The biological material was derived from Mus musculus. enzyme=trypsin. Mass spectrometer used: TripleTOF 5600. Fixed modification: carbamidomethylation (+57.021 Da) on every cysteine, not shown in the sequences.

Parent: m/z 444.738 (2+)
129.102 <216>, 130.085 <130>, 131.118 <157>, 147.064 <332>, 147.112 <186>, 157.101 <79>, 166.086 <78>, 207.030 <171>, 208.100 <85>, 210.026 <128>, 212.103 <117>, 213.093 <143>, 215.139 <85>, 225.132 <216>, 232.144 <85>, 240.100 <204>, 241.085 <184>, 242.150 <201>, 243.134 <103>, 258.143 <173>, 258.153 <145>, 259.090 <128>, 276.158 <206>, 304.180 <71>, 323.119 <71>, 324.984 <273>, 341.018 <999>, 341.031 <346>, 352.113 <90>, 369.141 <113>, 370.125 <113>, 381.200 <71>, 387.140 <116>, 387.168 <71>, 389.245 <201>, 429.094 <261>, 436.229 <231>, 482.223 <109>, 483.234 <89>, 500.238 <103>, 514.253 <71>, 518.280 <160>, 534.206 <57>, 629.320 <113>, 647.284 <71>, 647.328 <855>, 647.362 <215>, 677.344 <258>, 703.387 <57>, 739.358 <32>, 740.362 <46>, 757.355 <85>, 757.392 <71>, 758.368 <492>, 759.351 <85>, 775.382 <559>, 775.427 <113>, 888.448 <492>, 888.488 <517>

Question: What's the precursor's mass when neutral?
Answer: 887.461 Da [(m/z − 1.00728) × 2].

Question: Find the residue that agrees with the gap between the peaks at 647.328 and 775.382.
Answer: The separation is 128.054, consistent with glutamine (Q) at residue mass 128.059.

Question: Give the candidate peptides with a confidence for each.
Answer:
#1 IQEELEK (90%)
#2 LQEELEK (10%)

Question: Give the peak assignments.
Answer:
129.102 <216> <y1-H2O>, 130.085 <130> <y1-NH3>, 131.118 <157> <unassigned>, 147.064 <332> <unassigned>, 147.112 <186> <y1>, 157.101 <79> <unassigned>, 166.086 <78> <unassigned>, 207.030 <171> <unassigned>, 208.100 <85> <unassigned>, 210.026 <128> <unassigned>, 212.103 <117> <unassigned>, 213.093 <143> <unassigned>, 215.139 <85> <unassigned>, 225.132 <216> <unassigned>, 232.144 <85> <unassigned>, 240.100 <204> <unassigned>, 241.085 <184> <unassigned>, 242.150 <201> <b2>, 243.134 <103> <unassigned>, 258.143 <173> <y2-H2O>, 258.153 <145> <unassigned>, 259.090 <128> <unassigned>, 276.158 <206> <y2>, 304.180 <71> <unassigned>, 323.119 <71> <unassigned>, 324.984 <273> <unassigned>, 341.018 <999> <unassigned>, 341.031 <346> <unassigned>, 352.113 <90> <unassigned>, 369.141 <113> <unassigned>, 370.125 <113> <unassigned>, 381.200 <71> <unassigned>, 387.140 <116> <unassigned>, 387.168 <71> <unassigned>, 389.245 <201> <y3>, 429.094 <261> <unassigned>, 436.229 <231> <precursor-NH3++>, 482.223 <109> <b4-H2O>, 483.234 <89> <unassigned>, 500.238 <103> <b4>, 514.253 <71> <unassigned>, 518.280 <160> <y4>, 534.206 <57> <unassigned>, 629.320 <113> <y5-H2O>, 647.284 <71> <unassigned>, 647.328 <855> <y5>, 647.362 <215> <unassigned>, 677.344 <258> <unassigned>, 703.387 <57> <unassigned>, 739.358 <32> <unassigned>, 740.362 <46> <unassigned>, 757.355 <85> <unassigned>, 757.392 <71> <unassigned>, 758.368 <492> <y6-NH3>, 759.351 <85> <unassigned>, 775.382 <559> <y6>, 775.427 <113> <unassigned>, 888.448 <492> <unassigned>, 888.488 <517> <unassigned>

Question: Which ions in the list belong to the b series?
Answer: b2 and b4.